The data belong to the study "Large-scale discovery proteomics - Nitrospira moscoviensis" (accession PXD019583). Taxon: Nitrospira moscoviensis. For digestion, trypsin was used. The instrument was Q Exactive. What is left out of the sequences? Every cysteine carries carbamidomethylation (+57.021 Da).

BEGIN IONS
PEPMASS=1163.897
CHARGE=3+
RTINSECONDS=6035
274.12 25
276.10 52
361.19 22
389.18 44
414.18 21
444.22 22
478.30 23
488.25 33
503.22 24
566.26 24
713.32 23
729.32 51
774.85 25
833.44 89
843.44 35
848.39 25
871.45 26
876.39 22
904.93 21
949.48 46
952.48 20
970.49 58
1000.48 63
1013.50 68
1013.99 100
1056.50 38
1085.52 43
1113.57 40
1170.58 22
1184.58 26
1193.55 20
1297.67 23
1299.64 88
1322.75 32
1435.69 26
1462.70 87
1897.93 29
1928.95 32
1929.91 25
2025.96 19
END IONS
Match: AMAAQGLDVIDFSSGEPDFDTPEPVKAAAEAAIR
Match confidence: possible, 60%
Runners-up: other - possible, 40%
Fragment annotation: y13 = 1322.75; y16^2 = 843.44; y18 = 1897.93; y18^2 = 949.48; y19^2 = 1013.99; b3 = 274.12; b10 = 970.49; b11 = 1085.52; b10-H2O = 952.48